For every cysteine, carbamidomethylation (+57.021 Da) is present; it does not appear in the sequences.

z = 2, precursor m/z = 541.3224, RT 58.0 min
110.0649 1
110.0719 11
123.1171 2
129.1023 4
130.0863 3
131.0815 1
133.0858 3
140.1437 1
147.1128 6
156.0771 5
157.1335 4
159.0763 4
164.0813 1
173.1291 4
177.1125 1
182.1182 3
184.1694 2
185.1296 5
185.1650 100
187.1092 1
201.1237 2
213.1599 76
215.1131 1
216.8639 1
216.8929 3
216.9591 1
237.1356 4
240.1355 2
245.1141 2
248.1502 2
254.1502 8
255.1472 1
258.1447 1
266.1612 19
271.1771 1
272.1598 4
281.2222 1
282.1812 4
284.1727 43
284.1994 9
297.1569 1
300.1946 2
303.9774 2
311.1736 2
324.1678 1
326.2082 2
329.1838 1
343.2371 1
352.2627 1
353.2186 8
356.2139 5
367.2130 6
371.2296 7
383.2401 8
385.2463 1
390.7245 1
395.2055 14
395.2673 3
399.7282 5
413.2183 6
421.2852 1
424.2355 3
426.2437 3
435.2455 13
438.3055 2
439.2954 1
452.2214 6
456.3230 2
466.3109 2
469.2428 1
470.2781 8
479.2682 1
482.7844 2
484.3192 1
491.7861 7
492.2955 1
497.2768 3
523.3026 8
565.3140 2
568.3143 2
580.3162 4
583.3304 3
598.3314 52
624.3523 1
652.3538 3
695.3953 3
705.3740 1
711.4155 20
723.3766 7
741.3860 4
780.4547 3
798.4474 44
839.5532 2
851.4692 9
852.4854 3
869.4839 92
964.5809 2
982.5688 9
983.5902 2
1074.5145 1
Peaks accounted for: 147.1128 is y1, 284.1727 is y2, 383.2401 is y3, 598.3314 is y6, 711.4155 is y7, 356.2139 is y7++, 798.4474 is y8, 399.7282 is y8++, 869.4839 is y9, 435.2455 is y9++, 982.5688 is y10, 491.7861 is y10++, 213.1599 is b2, 284.1994 is b3, 371.2296 is b4, 129.1023 is y1-H2O, 130.0863 is y1-NH3, 266.1612 is y2-H2O, 523.3026 is y5-H2O, 580.3162 is y6-H2O, 390.7245 is y8-H2O++, 851.4692 is y9-H2O, 426.2437 is y9-H2O++, 482.7844 is y10-H2O++, 353.2186 is b4-H2O, 780.4547 is b9-H2O, 185.1650 is a2, 343.2371 is a4, 131.0815 is int(AS-CO), 157.1335 is int(LA-CO), 159.0763 is int(AS), 173.1291 is int(SL-CO), 185.1296 is int(LA), 187.1092 is int(SV), 201.1237 is int(SL), 237.1356 is int(VH), 240.1355 is int(SLG-H2O), 254.1502 is int(LAS-H2O), 258.1447 is int(SLG), 272.1598 is int(LAS), 324.1678 is int(SVH), 329.1838 is int(ASLG), 385.2463 is int(LASL), 395.2055 is int(ASVH), 110.0719 is imm(H)
Proposed sequence: VLASLGASVHK (near certain, 99%)
PTMs: none | Calculated mass: 1080.6291 Da | Precursor mass error: +1.0 ppm | Backbone bonds with an ion: 8 of 10 | From protein: Adenylosuccinate lyase (ADSL, P30566) | Measured neutral mass: 1080.630 Da | Cleavage: one end was not made by the enzyme | Stretches of unproven order: G6-S8

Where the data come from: The sample material stems from Homo sapiens. Digestion protease: trypsin. For these measurements the instrument was Q Exactive and fragmentation was done by HCD.